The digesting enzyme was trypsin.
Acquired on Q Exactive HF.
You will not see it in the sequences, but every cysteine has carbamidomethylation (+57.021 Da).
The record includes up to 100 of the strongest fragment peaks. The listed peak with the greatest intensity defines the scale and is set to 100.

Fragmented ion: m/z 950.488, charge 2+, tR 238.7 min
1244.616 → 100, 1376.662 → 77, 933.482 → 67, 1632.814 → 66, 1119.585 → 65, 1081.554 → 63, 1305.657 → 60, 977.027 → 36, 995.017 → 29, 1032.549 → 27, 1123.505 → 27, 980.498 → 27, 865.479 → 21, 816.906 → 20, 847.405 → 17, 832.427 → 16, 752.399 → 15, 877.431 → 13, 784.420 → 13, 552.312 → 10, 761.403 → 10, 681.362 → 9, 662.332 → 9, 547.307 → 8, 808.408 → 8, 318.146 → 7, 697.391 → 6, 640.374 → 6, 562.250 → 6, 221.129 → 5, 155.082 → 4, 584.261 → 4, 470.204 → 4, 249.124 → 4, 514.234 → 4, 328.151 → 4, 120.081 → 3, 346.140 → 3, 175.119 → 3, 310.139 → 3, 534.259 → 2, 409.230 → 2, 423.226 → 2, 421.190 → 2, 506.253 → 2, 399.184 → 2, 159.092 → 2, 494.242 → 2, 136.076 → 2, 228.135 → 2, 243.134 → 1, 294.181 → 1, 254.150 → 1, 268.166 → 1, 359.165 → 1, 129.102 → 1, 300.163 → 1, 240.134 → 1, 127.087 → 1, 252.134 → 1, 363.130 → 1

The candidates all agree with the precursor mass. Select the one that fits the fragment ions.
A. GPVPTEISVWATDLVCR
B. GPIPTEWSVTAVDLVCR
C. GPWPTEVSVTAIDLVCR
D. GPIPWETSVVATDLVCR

B.

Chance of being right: 99%
Peak identities:
- y1, 175.119
- y4, 547.307
- y5, 662.332
- y6, 761.403
- y7, 832.427
- y8, 933.482
- y9, 1032.549
- y10, 1119.585
- y11, 1305.657
- y14, 1632.814
- y14(2+), 816.906
- b2, 155.082
- b3, 268.166
- y14-17(2+), 808.408
- a2, 127.087
- internal-PTE-18, 310.139
- internal-PTE, 328.151
- internal-PTEW, 514.234
- Imm-W, 159.092